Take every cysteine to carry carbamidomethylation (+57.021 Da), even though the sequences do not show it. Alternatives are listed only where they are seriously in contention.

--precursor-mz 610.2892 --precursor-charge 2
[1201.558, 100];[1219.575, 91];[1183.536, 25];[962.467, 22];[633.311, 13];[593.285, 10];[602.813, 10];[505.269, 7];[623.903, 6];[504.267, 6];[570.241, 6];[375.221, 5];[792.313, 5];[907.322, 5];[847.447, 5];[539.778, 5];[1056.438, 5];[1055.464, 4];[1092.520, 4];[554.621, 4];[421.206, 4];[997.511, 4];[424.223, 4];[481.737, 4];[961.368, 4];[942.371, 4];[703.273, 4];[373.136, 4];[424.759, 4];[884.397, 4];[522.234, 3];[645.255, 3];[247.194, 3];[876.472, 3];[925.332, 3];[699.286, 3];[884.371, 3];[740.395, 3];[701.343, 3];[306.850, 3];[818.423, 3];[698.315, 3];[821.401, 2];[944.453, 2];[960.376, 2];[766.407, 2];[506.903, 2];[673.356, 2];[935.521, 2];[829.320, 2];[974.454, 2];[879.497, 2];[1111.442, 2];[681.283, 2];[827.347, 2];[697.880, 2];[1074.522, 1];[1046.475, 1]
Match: QEDK(+86.04)EEDLK
Estimated probability: 90%
Theoretical neutral mass: 1218.5616 Da; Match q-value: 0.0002; Organism: Mus musculus; Order taken from the database: Q1-E2, L8-K9
Labelled peaks: 375.22 -> y3, 504.27 -> y4, 633.31 -> y5, 847.45 -> y6, 424.22 -> y6++, 962.47 -> y7, 481.74 -> y7++, 373.14 -> b3, 960.38 -> b7, 944.45 -> y7-H2O, 570.24 -> b4-NH3, 699.29 -> b5-NH3, 827.35 -> b6-H2O, 942.37 -> b7-H2O, 1055.46 -> b8-H2O, 1056.44 -> b8-NH3, 1219.58 -> precursor

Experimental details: Source organism: Mus musculus. Recorded for this sample: material: kidney. Digestion: trypsin. Instrument: timsTOF Pro. Note that fragments of known charge are reported as if singly charged.